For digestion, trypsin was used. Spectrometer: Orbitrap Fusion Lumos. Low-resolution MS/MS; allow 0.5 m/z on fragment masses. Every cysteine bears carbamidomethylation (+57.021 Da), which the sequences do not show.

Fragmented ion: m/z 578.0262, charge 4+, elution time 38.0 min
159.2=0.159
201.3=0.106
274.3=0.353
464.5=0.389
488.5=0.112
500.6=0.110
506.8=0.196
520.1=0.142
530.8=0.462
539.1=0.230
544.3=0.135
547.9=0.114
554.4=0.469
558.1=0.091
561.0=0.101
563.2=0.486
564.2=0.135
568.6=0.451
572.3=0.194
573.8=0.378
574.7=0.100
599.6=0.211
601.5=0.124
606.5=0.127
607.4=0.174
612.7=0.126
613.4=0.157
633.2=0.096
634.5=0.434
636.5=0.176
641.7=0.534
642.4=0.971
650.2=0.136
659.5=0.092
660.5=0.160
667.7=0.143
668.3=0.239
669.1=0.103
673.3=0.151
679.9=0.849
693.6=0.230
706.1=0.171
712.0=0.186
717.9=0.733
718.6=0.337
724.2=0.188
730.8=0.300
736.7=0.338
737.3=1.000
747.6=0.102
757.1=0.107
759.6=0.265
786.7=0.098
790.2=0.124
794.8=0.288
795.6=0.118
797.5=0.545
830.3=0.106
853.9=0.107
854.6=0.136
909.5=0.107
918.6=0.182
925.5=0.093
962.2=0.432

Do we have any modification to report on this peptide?
No reportable modification.

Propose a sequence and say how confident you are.
TGDLSEEDKHSNAKYAVSMAR (confident, 99%)

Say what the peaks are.
717.9 (y19+++) | 797.5 (y7) | 641.7 (y17+++) | 563.2 (y5) | 634.5 (y6) | 962.2 (y17++) | 464.5 (y4) | 573.8 (prec-H2O++++) | 274.3 (b3) | 668.3 (y12++) | 599.6 (y11++) | 918.6 (y16++) | 159.2 (b2) | 564.2 (y5 M+1) | 488.5 (b9++ or y13+++) | 757.1 (b14++) | 925.5 (y8)